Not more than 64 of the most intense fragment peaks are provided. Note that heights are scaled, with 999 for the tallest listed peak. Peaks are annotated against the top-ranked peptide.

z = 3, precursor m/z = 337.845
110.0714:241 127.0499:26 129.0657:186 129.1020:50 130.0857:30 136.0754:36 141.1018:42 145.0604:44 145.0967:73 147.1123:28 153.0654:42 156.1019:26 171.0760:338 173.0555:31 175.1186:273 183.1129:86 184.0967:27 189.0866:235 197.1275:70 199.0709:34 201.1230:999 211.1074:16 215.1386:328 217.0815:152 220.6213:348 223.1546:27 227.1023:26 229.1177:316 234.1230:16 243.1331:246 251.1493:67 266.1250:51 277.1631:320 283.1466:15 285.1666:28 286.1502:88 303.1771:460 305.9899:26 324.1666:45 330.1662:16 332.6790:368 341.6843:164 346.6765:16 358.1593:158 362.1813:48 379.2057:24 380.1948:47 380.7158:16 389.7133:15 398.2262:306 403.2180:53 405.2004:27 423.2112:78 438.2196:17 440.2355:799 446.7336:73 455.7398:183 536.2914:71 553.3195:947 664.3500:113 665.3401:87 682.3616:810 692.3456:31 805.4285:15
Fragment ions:
mz,ion
201.1230,internal DL-CO
553.3195,y4
682.3616,y5
440.2355,y3
303.1771,y2
332.6790,y5-H2O^2
220.6213,y3^2
215.1386,internal LE-CO
277.1631,y4^2
229.1177,internal DL
398.2262,y6^2
175.1186,y1
243.1331,internal LE
110.0714,immonium H
189.0866,a2
455.7398,y7^2
341.6843,y5^2
358.1593,internal DLE
217.0815,b2
664.3500,y5-H2O
286.1502,y2-NH3
665.3401,y5-NH3
423.2112,y3-NH3
446.7336,y7-H2O^2
536.2914,y4-NH3
251.1493,internal LH
266.1250,internal HQ
362.1813,internal ELH-H2O
380.1948,internal ELH
199.0709,b2-H2O
285.1666,y2-H2O
223.1546,internal LH-CO
379.2057,internal LHQ
330.1662,b3
389.7133,y6-NH3^2
Suggested sequence: TDLELHQR
Estimated confidence: near certain
Other contenders: none found
Molecular formula: C42H70N14O15
Matched intensity: 85%
Backbone bonds with an ion: 7 of 7
Source protein: DISP complex protein LRCH3 (LRCH3, Q96II8)
Location: 464-471
Precursor neutral mass: 1010.513 Da
Residues the ladder does not order: none

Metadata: The sample was taken from Homo sapiens. Precursors were fragmented using HCD.